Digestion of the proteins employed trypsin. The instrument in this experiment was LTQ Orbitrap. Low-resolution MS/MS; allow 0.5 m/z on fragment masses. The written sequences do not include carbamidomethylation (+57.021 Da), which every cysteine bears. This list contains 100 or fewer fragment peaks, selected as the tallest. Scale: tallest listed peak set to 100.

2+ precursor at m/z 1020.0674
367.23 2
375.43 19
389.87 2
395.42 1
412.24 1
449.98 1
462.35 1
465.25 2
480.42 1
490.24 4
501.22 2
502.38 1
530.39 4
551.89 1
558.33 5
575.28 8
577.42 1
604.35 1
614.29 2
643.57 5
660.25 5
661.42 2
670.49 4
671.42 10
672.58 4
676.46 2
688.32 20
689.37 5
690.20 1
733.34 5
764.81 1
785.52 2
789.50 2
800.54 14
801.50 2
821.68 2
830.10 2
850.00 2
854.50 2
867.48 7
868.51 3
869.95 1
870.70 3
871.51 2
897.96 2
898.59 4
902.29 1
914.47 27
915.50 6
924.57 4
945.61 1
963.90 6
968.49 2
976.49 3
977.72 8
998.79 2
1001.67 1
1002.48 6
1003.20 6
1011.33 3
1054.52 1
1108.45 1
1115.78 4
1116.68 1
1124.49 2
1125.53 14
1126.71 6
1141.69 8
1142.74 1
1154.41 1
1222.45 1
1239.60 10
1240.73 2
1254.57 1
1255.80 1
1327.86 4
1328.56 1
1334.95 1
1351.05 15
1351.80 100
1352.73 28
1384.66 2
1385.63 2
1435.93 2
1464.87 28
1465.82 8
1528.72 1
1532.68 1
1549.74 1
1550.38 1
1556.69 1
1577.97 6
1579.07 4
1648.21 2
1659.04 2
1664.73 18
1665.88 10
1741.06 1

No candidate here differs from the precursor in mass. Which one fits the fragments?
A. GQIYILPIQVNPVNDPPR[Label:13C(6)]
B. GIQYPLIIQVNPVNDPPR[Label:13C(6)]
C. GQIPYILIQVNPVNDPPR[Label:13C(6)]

A - GQIYILPIQVNPVNDPPR[Label:13C(6)]. The counts of b and y ions that match are 25 for A, 20 for B and 17 for C.

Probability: 0.99
Matched peaks:
m/z 375.43: y3
m/z 490.24: y4
m/z 800.54: y7
m/z 914.47: y8
m/z 1141.69: y10
m/z 1351.80: y12
m/z 676.46: y12++
m/z 1464.87: y13
m/z 1577.97: y14
m/z 789.50: y14++
m/z 575.28: b5
m/z 688.32: b6
m/z 785.52: b7
m/z 898.59: b8
m/z 1125.53: b10
m/z 1239.60: b11
m/z 1664.73: b15
m/z 558.33: b5-NH3
m/z 670.49: b6-H2O
m/z 671.42: b6-NH3
m/z 870.70: a8
m/z 672.58: b6-NH3 isotope
m/z 689.37: b6 isotope
m/z 801.50: y7 isotope
m/z 915.50: y8 isotope
m/z 1126.71: b10 isotope
m/z 1142.74: y10 isotope
m/z 1240.73: b11 isotope
m/z 1352.73: y12 isotope
m/z 1465.82: y13 isotope
m/z 1579.07: y14 isotope
m/z 1665.88: b15 isotope